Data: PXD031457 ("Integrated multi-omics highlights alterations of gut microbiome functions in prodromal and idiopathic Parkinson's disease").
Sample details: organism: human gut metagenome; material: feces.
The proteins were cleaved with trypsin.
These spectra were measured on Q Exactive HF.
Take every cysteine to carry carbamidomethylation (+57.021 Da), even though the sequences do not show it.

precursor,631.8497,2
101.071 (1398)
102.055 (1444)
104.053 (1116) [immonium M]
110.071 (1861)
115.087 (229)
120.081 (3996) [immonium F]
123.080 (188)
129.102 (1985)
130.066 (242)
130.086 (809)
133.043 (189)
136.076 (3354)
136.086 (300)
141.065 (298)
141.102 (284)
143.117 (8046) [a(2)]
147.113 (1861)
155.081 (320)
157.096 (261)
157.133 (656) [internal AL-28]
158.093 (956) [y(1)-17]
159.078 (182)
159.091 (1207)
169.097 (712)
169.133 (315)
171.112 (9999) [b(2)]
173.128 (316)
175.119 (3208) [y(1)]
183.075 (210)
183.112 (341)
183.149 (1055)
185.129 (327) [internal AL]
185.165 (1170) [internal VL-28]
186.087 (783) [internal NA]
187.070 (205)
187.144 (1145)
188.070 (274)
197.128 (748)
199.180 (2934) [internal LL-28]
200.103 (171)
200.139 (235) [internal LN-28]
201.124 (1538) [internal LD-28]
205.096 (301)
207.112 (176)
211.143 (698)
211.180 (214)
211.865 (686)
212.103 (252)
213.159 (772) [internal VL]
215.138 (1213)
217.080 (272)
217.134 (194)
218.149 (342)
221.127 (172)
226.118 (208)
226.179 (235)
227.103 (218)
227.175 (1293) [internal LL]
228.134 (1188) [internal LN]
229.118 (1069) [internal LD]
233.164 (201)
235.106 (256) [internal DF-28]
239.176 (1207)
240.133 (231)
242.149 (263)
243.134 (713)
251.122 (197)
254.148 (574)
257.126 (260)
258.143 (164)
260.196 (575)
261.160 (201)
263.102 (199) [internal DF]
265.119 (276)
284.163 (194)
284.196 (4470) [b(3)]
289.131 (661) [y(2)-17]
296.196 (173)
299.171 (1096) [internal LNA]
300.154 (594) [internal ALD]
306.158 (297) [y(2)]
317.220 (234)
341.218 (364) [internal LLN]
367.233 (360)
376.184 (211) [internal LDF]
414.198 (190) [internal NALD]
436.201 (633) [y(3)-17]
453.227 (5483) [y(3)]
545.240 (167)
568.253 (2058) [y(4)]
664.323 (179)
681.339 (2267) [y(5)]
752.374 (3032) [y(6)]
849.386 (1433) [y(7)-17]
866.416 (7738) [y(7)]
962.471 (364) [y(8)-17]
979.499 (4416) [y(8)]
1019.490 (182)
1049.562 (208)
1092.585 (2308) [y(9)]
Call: AVLLNALDFMR (very high, 99%)
Calculated mass: 1261.6853 Da | Bonds covered: 9 of 10 | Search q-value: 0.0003